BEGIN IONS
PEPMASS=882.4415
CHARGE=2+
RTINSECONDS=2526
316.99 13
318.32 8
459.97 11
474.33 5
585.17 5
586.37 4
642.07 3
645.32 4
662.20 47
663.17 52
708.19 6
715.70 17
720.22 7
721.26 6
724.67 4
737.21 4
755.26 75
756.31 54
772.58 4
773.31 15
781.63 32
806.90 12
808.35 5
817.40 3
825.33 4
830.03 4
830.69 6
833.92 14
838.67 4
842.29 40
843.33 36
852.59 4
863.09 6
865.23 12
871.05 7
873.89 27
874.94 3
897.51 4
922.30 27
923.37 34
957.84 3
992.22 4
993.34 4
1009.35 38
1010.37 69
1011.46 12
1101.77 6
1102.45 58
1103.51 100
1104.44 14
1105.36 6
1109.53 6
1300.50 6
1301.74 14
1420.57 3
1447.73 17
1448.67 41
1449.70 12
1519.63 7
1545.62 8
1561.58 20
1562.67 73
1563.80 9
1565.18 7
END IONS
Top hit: [+229.1629]-GGPGSAVSPYPTFNPS
Confidence: 0.99
PTMs: a TMT 6/10/11-plex tag on the N-terminus; Molecular formula: C77[13C]4H119N18[15N]O25; Mass error: -2.5 ppm; From protein: Annexin A1 (ANXA1, P04083); Observed mass: 1762.868 Da; Order not fixed by the main ion series: G1-G2, P3-S5, A6-V7, P11-T12, P15-S16
Ion assignments: 316.99 = y3+, 585.17 = b5+, 662.20 = y6+, 737.21 = b7-H2O+, 755.26 = b7+, 808.35 = y7-NH3+, 825.33 = y7+, 842.29 = b8+, 922.30 = y8+, 1009.35 = y9+, 1102.45 = b10+, 1300.50 = b12+, 1420.57 = y14+, 1447.73 = b13+, 1561.58 = b14+

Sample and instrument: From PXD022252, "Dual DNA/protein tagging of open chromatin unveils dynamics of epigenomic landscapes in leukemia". The origin of the sample is Homo sapiens. Proteins were digested with trypsin. Precursors were fragmented using CID; instrument: LTQ Orbitrap. Fragments were measured at unit resolution, so match them within 0.5 m/z.